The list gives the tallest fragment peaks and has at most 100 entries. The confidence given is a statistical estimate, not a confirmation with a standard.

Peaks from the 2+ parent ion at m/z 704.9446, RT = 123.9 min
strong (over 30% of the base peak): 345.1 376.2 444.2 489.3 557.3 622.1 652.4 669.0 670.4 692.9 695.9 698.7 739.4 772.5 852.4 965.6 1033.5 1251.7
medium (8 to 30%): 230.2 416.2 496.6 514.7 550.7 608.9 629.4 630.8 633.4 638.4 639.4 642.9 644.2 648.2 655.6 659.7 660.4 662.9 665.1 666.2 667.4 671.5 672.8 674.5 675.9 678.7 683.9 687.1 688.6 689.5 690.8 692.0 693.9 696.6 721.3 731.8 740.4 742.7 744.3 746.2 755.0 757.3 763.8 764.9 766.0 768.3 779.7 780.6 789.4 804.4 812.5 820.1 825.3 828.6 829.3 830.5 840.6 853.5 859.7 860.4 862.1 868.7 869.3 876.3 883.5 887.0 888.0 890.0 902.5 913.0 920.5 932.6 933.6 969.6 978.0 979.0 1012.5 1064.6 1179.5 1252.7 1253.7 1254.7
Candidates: {"[TMT6plex]-LTPEHLIK[TMT6plex]": "55%"}
Explained peaks: 376.2 y1 | 416.2 a2 | 444.2 b2 | 489.3 y2 | 670.4 b4 | 671.5 b4 M+1 | 695.9 precursor-H2O^2+ | 739.4 y4 | 740.4 y4 M+1 | 789.4 b5-H2O | 902.5 b6-H2O | 920.5 b6 | 965.6 y6 | 1033.5 b7

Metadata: Sample organism: Homo sapiens. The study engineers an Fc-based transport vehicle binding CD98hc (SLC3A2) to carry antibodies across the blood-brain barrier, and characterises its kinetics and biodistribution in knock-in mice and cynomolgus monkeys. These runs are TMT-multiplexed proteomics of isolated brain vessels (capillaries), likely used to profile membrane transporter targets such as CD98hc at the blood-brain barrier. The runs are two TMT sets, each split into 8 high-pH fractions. Enzyme: trypsin. The instrument was Orbitrap Fusion, and the fragmentation method was CID. Fragment tolerance: 0.5 m/z.